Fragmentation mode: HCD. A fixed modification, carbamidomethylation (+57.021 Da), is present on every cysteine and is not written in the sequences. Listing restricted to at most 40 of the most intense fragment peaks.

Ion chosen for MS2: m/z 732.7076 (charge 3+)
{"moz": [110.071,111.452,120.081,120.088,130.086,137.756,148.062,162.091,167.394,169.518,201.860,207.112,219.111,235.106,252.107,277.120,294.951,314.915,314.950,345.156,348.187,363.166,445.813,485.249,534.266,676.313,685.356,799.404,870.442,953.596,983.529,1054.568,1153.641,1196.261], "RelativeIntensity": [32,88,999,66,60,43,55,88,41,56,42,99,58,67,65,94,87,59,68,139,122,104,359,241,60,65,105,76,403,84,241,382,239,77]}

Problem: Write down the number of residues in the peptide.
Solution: The peptide has 20 residues.

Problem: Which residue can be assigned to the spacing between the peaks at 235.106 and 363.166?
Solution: For a gap of 128.060, the match is glutamine (Q), with residue mass 128.059.

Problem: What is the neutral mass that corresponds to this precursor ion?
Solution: Take the m/z, subtract 1.00728, multiply what remains by 3, and you get 2195.101 Da.

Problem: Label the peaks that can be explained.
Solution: 348.19 (y3 +NSK); 485.25 (y4 +H); 685.36 (y6 +SL); 799.40 (y7 +N); 870.44 (y8 +A); 983.53 (y9 +I); 1054.57 (y10 +A); 1153.64 (y11 +V); 235.11 (b2 +FS); 363.17 (b3 +Q); 130.09 (y1-NH3); 345.16 (b3-H2O); 207.11 (a2); 219.11 (int FA); 252.11 (int HN); 277.12 (int FE); 110.07 (Imm-H); 120.08 (Imm-F)

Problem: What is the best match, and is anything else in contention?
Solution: FSQFAFESVVAIANSLHNSK
ID confidence: 99%

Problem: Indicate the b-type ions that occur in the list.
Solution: b2 and b3.

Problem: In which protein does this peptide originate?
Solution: Dedicator of cytokinesis protein 8 (DOCK8, Q8NF50), residues 816 to 835.

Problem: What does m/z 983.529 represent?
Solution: Peak m/z 983.529 -> y9: the last 9 residues (IANSLHNSK), charge 1+.